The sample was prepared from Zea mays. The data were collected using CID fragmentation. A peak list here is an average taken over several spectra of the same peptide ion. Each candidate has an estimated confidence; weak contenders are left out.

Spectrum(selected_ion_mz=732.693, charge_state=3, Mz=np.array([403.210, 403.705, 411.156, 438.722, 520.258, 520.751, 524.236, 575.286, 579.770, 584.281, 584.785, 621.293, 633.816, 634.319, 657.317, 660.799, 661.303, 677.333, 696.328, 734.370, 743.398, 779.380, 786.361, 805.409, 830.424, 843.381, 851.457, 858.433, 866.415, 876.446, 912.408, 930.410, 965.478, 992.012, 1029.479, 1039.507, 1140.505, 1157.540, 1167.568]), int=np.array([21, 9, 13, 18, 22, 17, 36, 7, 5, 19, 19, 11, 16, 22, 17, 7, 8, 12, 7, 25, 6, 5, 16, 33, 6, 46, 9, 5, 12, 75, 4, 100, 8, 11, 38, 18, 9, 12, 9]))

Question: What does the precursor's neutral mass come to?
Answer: 2195.057 Da, i.e. (m/z − 1.00728) × 3.

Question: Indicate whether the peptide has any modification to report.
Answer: Yes, the peptide is modified: oxidation on M18.

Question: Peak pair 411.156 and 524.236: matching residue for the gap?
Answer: Measured gap 113.080 versus residue mass 113.084: a match to leucine or isoleucine (L/I).

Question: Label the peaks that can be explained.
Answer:
mz,ion
930.410,y8
876.446,b9
843.381,y7
1029.479,y9
524.236,b5
805.409,b8
734.370,b7
634.319,b12++ M+1
520.258,b10++
403.210,b8++
584.785,b11++ M+1
584.281,b11++
1039.507,b10
438.722,b9++
657.317,y5
520.751,b10++ M+1
786.361,y6
633.816,b12++
411.156,b4
1157.540,y10
866.415,y8-CH4SO
677.333,b13++
621.293,b6
1140.505,y10-NH3
1167.568,b11
403.705,b8++ M+1
965.478,y9-CH4SO
661.303,y11++ M+1
660.799,y11++
575.286,b11-H2O++
696.328,y12++
858.433,b9-H2O
779.380,y14-H2O++
912.408,y8-H2O

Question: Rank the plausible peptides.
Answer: {"DHSALPIAAYQVSGEYSM(ox)IK": "99%"}